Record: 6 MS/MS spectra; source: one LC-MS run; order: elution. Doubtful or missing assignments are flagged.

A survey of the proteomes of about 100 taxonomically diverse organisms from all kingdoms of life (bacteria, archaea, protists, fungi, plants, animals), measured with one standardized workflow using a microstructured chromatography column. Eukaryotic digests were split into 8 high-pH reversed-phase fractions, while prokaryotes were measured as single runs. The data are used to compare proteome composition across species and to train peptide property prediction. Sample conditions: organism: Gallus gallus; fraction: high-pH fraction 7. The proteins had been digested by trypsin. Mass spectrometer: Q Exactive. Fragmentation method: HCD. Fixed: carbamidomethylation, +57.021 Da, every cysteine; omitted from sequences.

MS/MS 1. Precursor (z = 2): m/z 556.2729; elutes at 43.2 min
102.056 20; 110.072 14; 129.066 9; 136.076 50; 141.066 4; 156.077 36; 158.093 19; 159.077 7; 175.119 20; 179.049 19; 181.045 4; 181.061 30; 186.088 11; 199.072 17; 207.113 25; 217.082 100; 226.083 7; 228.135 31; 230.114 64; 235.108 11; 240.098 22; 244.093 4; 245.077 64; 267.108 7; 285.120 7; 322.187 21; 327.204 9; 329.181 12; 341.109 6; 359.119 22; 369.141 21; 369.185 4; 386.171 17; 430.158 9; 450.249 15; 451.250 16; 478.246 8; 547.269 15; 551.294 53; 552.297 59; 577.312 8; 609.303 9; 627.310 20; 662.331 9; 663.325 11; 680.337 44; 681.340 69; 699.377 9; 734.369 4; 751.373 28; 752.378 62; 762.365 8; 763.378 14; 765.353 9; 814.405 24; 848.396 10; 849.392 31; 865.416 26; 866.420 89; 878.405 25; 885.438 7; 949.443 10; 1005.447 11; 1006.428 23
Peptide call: QQEVAAVTEH - 0.60
Fragment matches:
102.056 20 [Imm-E]; 110.072 14 [Imm-H]; 129.066 9 [unassigned]; 136.076 50 [unassigned]; 141.066 4 [unassigned]; 156.077 36 [y1]; 158.093 19 [unassigned]; 159.077 7 [unassigned]; 175.119 20 [unassigned]; 179.049 19 [unassigned]; 181.045 4 [unassigned]; 181.061 30 [unassigned]; 186.088 11 [unassigned]; 199.072 17 [unassigned]; 207.113 25 [unassigned]; 217.082 100 [unassigned]; 226.083 7 [unassigned]; 228.135 31 [unassigned]; 230.114 64 [unassigned]; 235.108 11 [unassigned]; 240.098 22 [b2-17]; 244.093 4 [unassigned]; 245.077 64 [unassigned]; 267.108 7 [y2-18]; 285.120 7 [y2]; 322.187 21 [unassigned]; 327.204 9 [unassigned]; 329.181 12 [unassigned]; 341.109 6 [unassigned]; 359.119 22 [unassigned]; 369.141 21 [b3-17]; 369.185 4 [unassigned]; 386.171 17 [b3]; 430.158 9 [unassigned]; 450.249 15 [unassigned]; 451.250 16 [unassigned]; 478.246 8 [unassigned]; 547.269 15 [parent-18^2+]; 551.294 53 [unassigned]; 552.297 59 [unassigned]; 577.312 8 [unassigned]; 609.303 9 [b6-18]; 627.310 20 [b6]; 662.331 9 [unassigned]; 663.325 11 [unassigned]; 680.337 44 [unassigned]; 681.340 69 [unassigned]; 699.377 9 [unassigned]; 734.369 4 [unassigned]; 751.373 28 [unassigned]; 752.378 62 [unassigned]; 762.365 8 [unassigned]; 763.378 14 [unassigned]; 765.353 9 [unassigned]; 814.405 24 [unassigned]; 848.396 10 [unassigned]; 849.392 31 [unassigned]; 865.416 26 [unassigned]; 866.420 89 [unassigned]; 878.405 25 [unassigned]; 885.438 7 [unassigned]; 949.443 10 [unassigned]; 1005.447 11 [unassigned]; 1006.428 23 [unassigned]

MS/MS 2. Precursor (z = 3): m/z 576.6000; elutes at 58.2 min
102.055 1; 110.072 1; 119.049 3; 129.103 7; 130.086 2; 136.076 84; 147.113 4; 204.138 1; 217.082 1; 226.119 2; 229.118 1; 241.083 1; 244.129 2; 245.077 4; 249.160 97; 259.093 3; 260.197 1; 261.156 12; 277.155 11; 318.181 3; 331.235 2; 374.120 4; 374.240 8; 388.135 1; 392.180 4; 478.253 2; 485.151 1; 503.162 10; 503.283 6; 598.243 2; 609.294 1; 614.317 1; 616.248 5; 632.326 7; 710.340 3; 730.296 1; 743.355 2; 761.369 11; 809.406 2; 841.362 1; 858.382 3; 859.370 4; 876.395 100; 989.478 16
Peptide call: EEQQTATEVTMTTEK via the M+2 peak - 0.90
Modifications: none | Explained intensity: 8% | Organism: Gallus gallus | Residues whose order the peaks leave open: Q3-T5, A6-E8, T12-E14
Fragment matches:
102.055 1 [a1]; 110.072 1 [unassigned]; 119.049 3 [unassigned]; 129.103 7 [y1-18]; 130.086 2 [y1-17]; 136.076 84 [unassigned]; 147.113 4 [y1]; 204.138 1 [unassigned]; 217.082 1 [unassigned]; 226.119 2 [unassigned]; 229.118 1 [unassigned]; 241.083 1 [b2-18]; 244.129 2 [unassigned]; 245.077 4 [unassigned]; 249.160 97 [unassigned]; 259.093 3 [b2]; 260.197 1 [unassigned]; 261.156 12 [unassigned]; 277.155 11 [unassigned]; 318.181 3 [unassigned]; 331.235 2 [unassigned]; 374.120 4 [unassigned]; 374.240 8 [unassigned]; 388.135 1 [unassigned]; 392.180 4 [unassigned]; 478.253 2 [y4]; 485.151 1 [unassigned]; 503.162 10 [unassigned]; 503.283 6 [unassigned]; 598.243 2 [b5-18]; 609.294 1 [y5]; 614.317 1 [unassigned]; 616.248 5 [b5]; 632.326 7 [unassigned]; 710.340 3 [y6]; 730.296 1 [unassigned]; 743.355 2 [unassigned]; 761.369 11 [unassigned]; 809.406 2 [y7]; 841.362 1 [unassigned]; 858.382 3 [unassigned]; 859.370 4 [unassigned]; 876.395 100 [unassigned]; 989.478 16 [unassigned]

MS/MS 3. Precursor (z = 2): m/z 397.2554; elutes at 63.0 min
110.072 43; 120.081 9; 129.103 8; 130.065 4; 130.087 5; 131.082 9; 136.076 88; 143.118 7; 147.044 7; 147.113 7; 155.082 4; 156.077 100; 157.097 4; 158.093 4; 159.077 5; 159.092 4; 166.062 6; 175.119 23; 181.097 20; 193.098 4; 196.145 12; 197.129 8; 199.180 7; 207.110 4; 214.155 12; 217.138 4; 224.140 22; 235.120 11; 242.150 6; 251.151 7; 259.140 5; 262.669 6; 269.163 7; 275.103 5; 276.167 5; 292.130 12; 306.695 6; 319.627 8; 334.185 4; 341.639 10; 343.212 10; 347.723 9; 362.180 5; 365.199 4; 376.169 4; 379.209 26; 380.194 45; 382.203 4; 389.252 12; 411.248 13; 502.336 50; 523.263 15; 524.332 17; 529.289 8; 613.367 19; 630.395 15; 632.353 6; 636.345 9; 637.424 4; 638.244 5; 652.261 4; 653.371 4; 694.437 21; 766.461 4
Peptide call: VGILHVR - 0.65
Fragment matches:
110.072 43 [Imm-H]; 120.081 9 [unassigned]; 129.103 8 [a2]; 130.065 4 [unassigned]; 130.087 5 [unassigned]; 131.082 9 [unassigned]; 136.076 88 [unassigned]; 143.118 7 [unassigned]; 147.044 7 [unassigned]; 147.113 7 [unassigned]; 155.082 4 [unassigned]; 156.077 100 [unassigned]; 157.097 4 [b2]; 158.093 4 [y1-17]; 159.077 5 [unassigned]; 159.092 4 [unassigned]; 166.062 6 [unassigned]; 175.119 23 [y1]; 181.097 20 [unassigned]; 193.098 4 [unassigned]; 196.145 12 [unassigned]; 197.129 8 [unassigned]; 199.180 7 [unassigned]; 207.110 4 [unassigned]; 214.155 12 [unassigned]; 217.138 4 [unassigned]; 224.140 22 [unassigned]; 235.120 11 [unassigned]; 242.150 6 [unassigned]; 251.151 7 [unassigned]; 259.140 5 [unassigned]; 262.669 6 [y4^2+]; 269.163 7 [unassigned]; 275.103 5 [unassigned]; 276.167 5 [unassigned]; 292.130 12 [unassigned]; 306.695 6 [unassigned]; 319.627 8 [unassigned]; 334.185 4 [unassigned]; 341.639 10 [unassigned]; 343.212 10 [unassigned]; 347.723 9 [y6^2+]; 362.180 5 [unassigned]; 365.199 4 [unassigned]; 376.169 4 [unassigned]; 379.209 26 [unassigned]; 380.194 45 [unassigned]; 382.203 4 [unassigned]; 389.252 12 [unassigned]; 411.248 13 [y3]; 502.336 50 [unassigned]; 523.263 15 [unassigned]; 524.332 17 [y4]; 529.289 8 [unassigned]; 613.367 19 [unassigned]; 630.395 15 [unassigned]; 632.353 6 [unassigned]; 636.345 9 [unassigned]; 637.424 4 [unassigned]; 638.244 5 [unassigned]; 652.261 4 [unassigned]; 653.371 4 [unassigned]; 694.437 21 [y6]; 766.461 4 [unassigned]

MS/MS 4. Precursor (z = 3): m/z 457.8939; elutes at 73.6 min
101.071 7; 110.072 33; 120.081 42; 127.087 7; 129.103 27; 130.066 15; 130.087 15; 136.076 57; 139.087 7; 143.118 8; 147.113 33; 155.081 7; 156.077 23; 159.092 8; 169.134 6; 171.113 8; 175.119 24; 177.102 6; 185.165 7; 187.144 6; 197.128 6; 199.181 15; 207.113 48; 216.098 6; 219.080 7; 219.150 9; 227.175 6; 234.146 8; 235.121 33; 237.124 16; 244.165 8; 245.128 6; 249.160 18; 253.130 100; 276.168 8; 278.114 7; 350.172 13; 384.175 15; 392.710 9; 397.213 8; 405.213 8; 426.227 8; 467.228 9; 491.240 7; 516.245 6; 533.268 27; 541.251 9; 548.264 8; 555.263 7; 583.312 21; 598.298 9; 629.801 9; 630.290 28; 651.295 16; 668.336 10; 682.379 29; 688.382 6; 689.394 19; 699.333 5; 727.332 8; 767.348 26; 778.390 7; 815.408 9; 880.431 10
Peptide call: LYNTLHYYER - 0.99
Modifications: none | Explained intensity: 25% | Residues whose order the peaks leave open: Y8-E9
Fragment matches:
101.071 7 [unassigned]; 110.072 33 [Imm-H]; 120.081 42 [unassigned]; 127.087 7 [unassigned]; 129.103 27 [unassigned]; 130.066 15 [unassigned]; 130.087 15 [unassigned]; 136.076 57 [Imm-Y]; 139.087 7 [unassigned]; 143.118 8 [unassigned]; 147.113 33 [unassigned]; 155.081 7 [unassigned]; 156.077 23 [unassigned]; 159.092 8 [unassigned]; 169.134 6 [unassigned]; 171.113 8 [unassigned]; 175.119 24 [y1]; 177.102 6 [unassigned]; 185.165 7 [unassigned]; 187.144 6 [unassigned]; 197.128 6 [unassigned]; 199.181 15 [unassigned]; 207.113 48 [unassigned]; 216.098 6 [unassigned]; 219.080 7 [unassigned]; 219.150 9 [unassigned]; 227.175 6 [unassigned]; 234.146 8 [unassigned]; 235.121 33 [unassigned]; 237.124 16 [unassigned]; 244.165 8 [unassigned]; 245.128 6 [unassigned]; 249.160 18 [a2]; 253.130 100 [unassigned]; 276.168 8 [unassigned]; 278.114 7 [unassigned]; 350.172 13 [unassigned]; 384.175 15 [y5^2+]; 392.710 9 [unassigned]; 397.213 8 [unassigned]; 405.213 8 [unassigned]; 426.227 8 [unassigned]; 467.228 9 [y3]; 491.240 7 [y7^2+]; 516.245 6 [unassigned]; 533.268 27 [unassigned]; 541.251 9 [unassigned]; 548.264 8 [y8^2+]; 555.263 7 [unassigned]; 583.312 21 [unassigned]; 598.298 9 [unassigned]; 629.801 9 [y9^2+]; 630.290 28 [y4]; 651.295 16 [unassigned]; 668.336 10 [unassigned]; 682.379 29 [unassigned]; 688.382 6 [unassigned]; 689.394 19 [unassigned]; 699.333 5 [unassigned]; 727.332 8 [unassigned]; 767.348 26 [y5]; 778.390 7 [unassigned]; 815.408 9 [unassigned]; 880.431 10 [y6]

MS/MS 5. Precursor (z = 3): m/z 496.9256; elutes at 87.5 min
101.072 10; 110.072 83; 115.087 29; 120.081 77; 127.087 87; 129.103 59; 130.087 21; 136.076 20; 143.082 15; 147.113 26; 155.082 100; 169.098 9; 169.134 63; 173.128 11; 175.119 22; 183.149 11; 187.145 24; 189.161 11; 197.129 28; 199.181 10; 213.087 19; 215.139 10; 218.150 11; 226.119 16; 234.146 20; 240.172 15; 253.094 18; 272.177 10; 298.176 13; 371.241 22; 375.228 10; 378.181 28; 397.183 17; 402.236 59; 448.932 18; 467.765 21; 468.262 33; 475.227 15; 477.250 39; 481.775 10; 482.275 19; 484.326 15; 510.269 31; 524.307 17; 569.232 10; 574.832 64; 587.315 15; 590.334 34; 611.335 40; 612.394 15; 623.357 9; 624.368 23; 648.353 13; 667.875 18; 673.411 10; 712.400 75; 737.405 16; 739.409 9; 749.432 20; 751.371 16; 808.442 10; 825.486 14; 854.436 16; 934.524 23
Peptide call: GGKPQPDAFLVCAK via the M+1 peak - 0.90
Modifications: only the fixed ones | Explained intensity: 24% | Organism: Gallus gallus | Residues whose order the peaks leave open: G1-Q5, P6-D7
Fragment matches:
101.072 10 [Imm-Q]; 110.072 83 [unassigned]; 115.087 29 [unassigned]; 120.081 77 [Imm-F]; 127.087 87 [unassigned]; 129.103 59 [y1-18]; 130.087 21 [y1-17]; 136.076 20 [unassigned]; 143.082 15 [unassigned]; 147.113 26 [y1]; 155.082 100 [unassigned]; 169.098 9 [unassigned]; 169.134 63 [unassigned]; 173.128 11 [unassigned]; 175.119 22 [unassigned]; 183.149 11 [unassigned]; 187.145 24 [unassigned]; 189.161 11 [unassigned]; 197.129 28 [unassigned]; 199.181 10 [unassigned]; 213.087 19 [unassigned]; 215.139 10 [unassigned]; 218.150 11 [y2]; 226.119 16 [b3-17]; 234.146 20 [unassigned]; 240.172 15 [unassigned]; 253.094 18 [unassigned]; 272.177 10 [unassigned]; 298.176 13 [unassigned]; 371.241 22 [unassigned]; 375.228 10 [unassigned]; 378.181 28 [y3]; 397.183 17 [unassigned]; 402.236 59 [unassigned]; 448.932 18 [unassigned]; 467.765 21 [unassigned]; 468.262 33 [b5]; 475.227 15 [unassigned]; 477.250 39 [y4]; 481.775 10 [unassigned]; 482.275 19 [unassigned]; 484.326 15 [unassigned]; 510.269 31 [unassigned]; 524.307 17 [unassigned]; 569.232 10 [unassigned]; 574.832 64 [unassigned]; 587.315 15 [unassigned]; 590.334 34 [y5]; 611.335 40 [unassigned]; 612.394 15 [unassigned]; 623.357 9 [unassigned]; 624.368 23 [unassigned]; 648.353 13 [unassigned]; 667.875 18 [unassigned]; 673.411 10 [unassigned]; 712.400 75 [unassigned]; 737.405 16 [y6]; 739.409 9 [unassigned]; 749.432 20 [unassigned]; 751.371 16 [b8]; 808.442 10 [y7]; 825.486 14 [unassigned]; 854.436 16 [unassigned]; 934.524 23 [unassigned]

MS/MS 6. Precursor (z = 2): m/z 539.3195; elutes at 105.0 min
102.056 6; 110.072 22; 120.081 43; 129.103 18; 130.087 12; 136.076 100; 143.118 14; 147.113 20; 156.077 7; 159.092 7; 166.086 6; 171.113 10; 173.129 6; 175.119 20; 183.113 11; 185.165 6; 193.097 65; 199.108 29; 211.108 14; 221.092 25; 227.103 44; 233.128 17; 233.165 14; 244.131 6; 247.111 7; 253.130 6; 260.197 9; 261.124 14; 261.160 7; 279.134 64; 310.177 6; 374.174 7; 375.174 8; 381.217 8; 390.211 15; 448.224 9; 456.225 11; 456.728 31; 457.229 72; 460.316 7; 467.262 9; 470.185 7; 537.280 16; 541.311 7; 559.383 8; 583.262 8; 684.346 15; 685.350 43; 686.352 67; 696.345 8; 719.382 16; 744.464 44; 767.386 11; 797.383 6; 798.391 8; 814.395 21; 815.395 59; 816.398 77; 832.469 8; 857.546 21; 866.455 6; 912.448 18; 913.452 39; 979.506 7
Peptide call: GYLGQVTVIK - 0.95
Modifications: none | Explained intensity: 25% | Residues whose order the peaks leave open: G1-Y2, G4-Q5, T7-V8
Fragment matches:
102.056 6 [unassigned]; 110.072 22 [unassigned]; 120.081 43 [unassigned]; 129.103 18 [y1-18]; 130.087 12 [y1-17]; 136.076 100 [Imm-Y]; 143.118 14 [unassigned]; 147.113 20 [y1]; 156.077 7 [unassigned]; 159.092 7 [unassigned]; 166.086 6 [unassigned]; 171.113 10 [unassigned]; 173.129 6 [unassigned]; 175.119 20 [unassigned]; 183.113 11 [unassigned]; 185.165 6 [unassigned]; 193.097 65 [a2]; 199.108 29 [unassigned]; 211.108 14 [unassigned]; 221.092 25 [b2]; 227.103 44 [unassigned]; 233.128 17 [unassigned]; 233.165 14 [unassigned]; 244.131 6 [unassigned]; 247.111 7 [unassigned]; 253.130 6 [unassigned]; 260.197 9 [y2]; 261.124 14 [unassigned]; 261.160 7 [unassigned]; 279.134 64 [unassigned]; 310.177 6 [unassigned]; 374.174 7 [unassigned]; 375.174 8 [unassigned]; 381.217 8 [unassigned]; 390.211 15 [unassigned]; 448.224 9 [unassigned]; 456.225 11 [unassigned]; 456.728 31 [unassigned]; 457.229 72 [unassigned]; 460.316 7 [y4]; 467.262 9 [unassigned]; 470.185 7 [unassigned]; 537.280 16 [unassigned]; 541.311 7 [unassigned]; 559.383 8 [y5]; 583.262 8 [unassigned]; 684.346 15 [unassigned]; 685.350 43 [unassigned]; 686.352 67 [unassigned]; 696.345 8 [unassigned]; 719.382 16 [unassigned]; 744.464 44 [y7]; 767.386 11 [unassigned]; 797.383 6 [unassigned]; 798.391 8 [unassigned]; 814.395 21 [unassigned]; 815.395 59 [unassigned]; 816.398 77 [unassigned]; 832.469 8 [unassigned]; 857.546 21 [y8]; 866.455 6 [unassigned]; 912.448 18 [unassigned]; 913.452 39 [unassigned]; 979.506 7 [unassigned]